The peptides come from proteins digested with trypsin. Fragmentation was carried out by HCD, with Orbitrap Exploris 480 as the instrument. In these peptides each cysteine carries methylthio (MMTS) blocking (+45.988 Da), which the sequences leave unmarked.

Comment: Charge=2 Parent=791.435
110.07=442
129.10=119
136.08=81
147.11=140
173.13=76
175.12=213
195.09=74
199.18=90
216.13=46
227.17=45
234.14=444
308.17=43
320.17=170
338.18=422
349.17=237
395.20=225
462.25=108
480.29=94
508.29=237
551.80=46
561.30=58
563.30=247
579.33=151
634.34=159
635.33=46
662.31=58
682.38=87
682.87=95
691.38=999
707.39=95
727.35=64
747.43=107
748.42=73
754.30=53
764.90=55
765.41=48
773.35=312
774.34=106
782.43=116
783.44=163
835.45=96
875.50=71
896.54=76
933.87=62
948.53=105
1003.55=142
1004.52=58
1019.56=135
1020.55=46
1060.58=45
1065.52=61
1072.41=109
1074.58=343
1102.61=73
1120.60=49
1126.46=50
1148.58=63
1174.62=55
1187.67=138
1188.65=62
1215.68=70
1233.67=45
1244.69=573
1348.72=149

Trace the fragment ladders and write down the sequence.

A precursor at m/z 791.435 with charge 2+ means a neutral mass of 1580.855 Da.

We read the y series from the C-terminus, starting from water plus a proton (19.018):
y1 147.11: +128.09 = K
y2 234.14: +87.03 = S
y3 349.17: +115.03 = D
y4 462.25: +113.08 = L/I
y5 563.30: +101.05 = T
y6 634.34: +71.04 = A
y7 747.43: +113.09 = L/I
y9 1003.55: +256.12 = a gap consistent with Q + Q
y10 1074.58: +71.03 = A
y11 1187.67: +113.09 = L/I
y12 1244.69: +57.02 = G
The gap from the last y ion to the whole peptide (MH+) is 337.17, which corresponds to a gap, not read here

Take a proton (1.007) as the start and read the b series from the N-terminus:
b? 338.18: +337.17 = a gap, not read here
b? 395.20: +57.02 = G
b? 508.29: +113.09 = L/I
b? 579.33: +71.04 = A
b? 707.39: +128.06 = Q
b? 835.45: +128.06 = Q
b? 948.53: +113.08 = L/I
b? 1019.56: +71.03 = A
b? 1120.60: +101.04 = T
b? 1348.72: +228.12 = maybe D + L/I, or E + V; order not shown
Beyond the last b ion, up to the whole peptide (MH+, less water): 215.13 = maybe K + S; order not shown

Reading, N- to C-terminus: (337.17 Da)GLAQQLATLDSK (unresolved stretches are given as masses). L is written for L/I.

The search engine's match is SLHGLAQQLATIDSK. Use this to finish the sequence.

The gap of 337.17 is SLH, calculated 337.175.
The peptide's calculated mass is 1580.852 Da.

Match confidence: 0.99
Assigned peaks:
110.07: imm H
129.10: y1-H2O+
147.11: y1+
173.13: a2+
195.09: internal-HG
216.13: y2-H2O+
234.14: y2+
320.17: b3-H2O+
338.18: b3+
349.17: y3+
395.20: b4+
462.25: y4+
480.29: a5+
508.29: b5+
551.80: b11-H2O++
563.30: y5+
579.33: b6+
634.34: y6+
682.38: y13-H2O++
682.87: y13-NH3++
691.38: y13++
707.39: b7+
747.43: y7+
782.43: parent-H2O++
835.45: b8+
948.53: b9+
1003.55: y9+
1019.56: b10+
1074.58: y10+
1102.61: b11-H2O+
1120.60: b11+
1187.67: y11+
1215.68: b12-H2O+
1244.69: y12+
1348.72: b13+